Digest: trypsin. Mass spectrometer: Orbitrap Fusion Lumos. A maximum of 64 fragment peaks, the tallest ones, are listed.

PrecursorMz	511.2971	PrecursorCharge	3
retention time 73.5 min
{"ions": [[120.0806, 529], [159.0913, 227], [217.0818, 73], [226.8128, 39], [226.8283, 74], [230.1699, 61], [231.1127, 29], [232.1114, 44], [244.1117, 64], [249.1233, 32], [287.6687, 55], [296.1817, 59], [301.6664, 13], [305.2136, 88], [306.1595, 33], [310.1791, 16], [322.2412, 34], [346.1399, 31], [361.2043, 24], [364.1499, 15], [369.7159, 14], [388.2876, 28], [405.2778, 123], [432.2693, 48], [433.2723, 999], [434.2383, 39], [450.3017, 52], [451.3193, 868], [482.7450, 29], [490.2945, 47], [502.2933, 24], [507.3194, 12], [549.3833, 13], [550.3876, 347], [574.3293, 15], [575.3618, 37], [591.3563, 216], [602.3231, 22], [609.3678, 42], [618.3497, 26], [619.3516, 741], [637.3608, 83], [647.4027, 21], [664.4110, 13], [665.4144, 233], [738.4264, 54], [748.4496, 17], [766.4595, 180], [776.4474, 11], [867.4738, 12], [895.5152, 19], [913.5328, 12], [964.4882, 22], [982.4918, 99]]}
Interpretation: (tmtpro)-QWFTDVK(tmtpro), confident, 99%
Modified residues: a TMTpro tag on the N-terminus and a TMTpro tag on K7
Mass error: +0.2 ppm
Bond coverage: 6 of 6
Observed mass: 1530.869 Da
Residues the ladder does not order: none
Interpreted peaks: y1 (451.3193), y2 (550.3876), y3 (665.4144), y4 (766.4595), y5 (913.5328), b1 (433.2723), b2 (619.3516), b4 (867.4738), b5 (982.4918), y3-18 (647.4027), y4-18 (748.4496), y5-18 (895.5152), b2-17 (602.3231), b5-18 (964.4882), a1 (405.2778), a2 (591.3563), a3 (738.4264), internal TD (217.0818), internal FT-18 (231.1127), internal FT (249.1233), internal FTD-18 (346.1399), internal FTD (364.1499), immonium F (120.0806), immonium W (159.0913), whole tag (305.2136)